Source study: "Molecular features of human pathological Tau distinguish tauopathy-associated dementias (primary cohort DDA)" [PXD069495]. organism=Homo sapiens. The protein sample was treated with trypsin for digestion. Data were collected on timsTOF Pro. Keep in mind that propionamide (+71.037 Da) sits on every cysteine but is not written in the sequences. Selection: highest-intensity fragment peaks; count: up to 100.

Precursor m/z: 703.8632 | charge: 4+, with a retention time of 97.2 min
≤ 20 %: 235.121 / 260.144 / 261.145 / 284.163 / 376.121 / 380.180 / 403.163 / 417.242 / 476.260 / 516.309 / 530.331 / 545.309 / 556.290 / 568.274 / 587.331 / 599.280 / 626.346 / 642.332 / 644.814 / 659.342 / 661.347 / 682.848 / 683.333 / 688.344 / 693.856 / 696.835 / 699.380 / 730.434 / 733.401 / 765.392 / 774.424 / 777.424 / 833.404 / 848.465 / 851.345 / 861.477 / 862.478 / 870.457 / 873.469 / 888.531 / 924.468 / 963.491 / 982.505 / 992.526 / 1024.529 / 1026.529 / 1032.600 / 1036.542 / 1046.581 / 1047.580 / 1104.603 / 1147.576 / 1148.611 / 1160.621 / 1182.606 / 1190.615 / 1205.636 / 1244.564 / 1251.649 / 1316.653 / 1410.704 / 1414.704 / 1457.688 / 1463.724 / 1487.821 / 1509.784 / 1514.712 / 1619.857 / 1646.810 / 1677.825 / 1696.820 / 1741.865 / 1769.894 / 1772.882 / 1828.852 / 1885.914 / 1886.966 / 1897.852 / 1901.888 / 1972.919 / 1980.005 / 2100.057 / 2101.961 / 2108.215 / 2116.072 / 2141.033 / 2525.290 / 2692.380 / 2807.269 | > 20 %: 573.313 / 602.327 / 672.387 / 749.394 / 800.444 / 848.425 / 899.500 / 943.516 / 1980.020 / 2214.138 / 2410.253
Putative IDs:
- CLDPVPHPINFGGPHNFVQVPGFPR | 0.99
Error: +6.0 ppm
Bonds covered: 12 of 24
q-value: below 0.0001
From protein: Contactin-associated protein 1 (CNTNAP1, P78357)
Position in protein: 355-379
Labelled peaks: 260.14 [a_2] | 403.16 [b_3] | 476.26 [y_4] | 556.29 [y_5-NH3] | 573.31 [y_5] | 599.28 [b_5] | 672.39 [y_6] | 800.44 [y_7] | 833.40 [b_7] | 899.50 [y_8] | 1046.58 [y_9] | 1047.58 [y_9 isotope] | 1148.61 [y_21-NH3++] | 1160.62 [y_10] | 1205.64 [y_22++] | 1769.89 [y_16] | 1980.02 [y_18] | 2100.06 [y_19-NH3] | 2141.03 [b_19] | 2214.14 [y_20] | 2410.25 [y_22] | 2525.29 [y_23]